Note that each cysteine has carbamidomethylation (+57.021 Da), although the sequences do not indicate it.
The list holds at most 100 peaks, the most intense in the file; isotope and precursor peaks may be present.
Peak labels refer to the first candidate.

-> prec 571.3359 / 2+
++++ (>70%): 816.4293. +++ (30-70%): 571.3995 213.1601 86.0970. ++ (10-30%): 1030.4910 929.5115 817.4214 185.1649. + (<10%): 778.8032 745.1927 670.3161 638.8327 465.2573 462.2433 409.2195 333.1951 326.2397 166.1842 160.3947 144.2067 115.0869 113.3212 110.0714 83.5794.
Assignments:
mz,ion
333.20,y2 +WK
462.24,y3 +E
816.43,y7
929.51,y8 +L
465.26,y8++
213.16,b2 +VL
326.24,b3 +L
185.16,a2
86.10,imm L/I
Assignment: VLLPGTVEWK [90%]
Modified residues: none | Formula: C55H88N12O14 | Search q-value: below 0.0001 | Observed mass: 1140.657 Da | Residues whose order the peaks leave open: V1-L2, P4-V7, W9-K10

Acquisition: Species sampled: Salmonella enterica subsp. enterica serovar Typhimurium str. 14028S. Sample details: strain: 14028s (NCTC 12023); genotype: wild type; material: whole cell lysate; treatment: growth temperature 20 °C; medium: LB medium. Cleavage enzyme: trypsin. The experiment used Q Exactive as its mass spectrometer.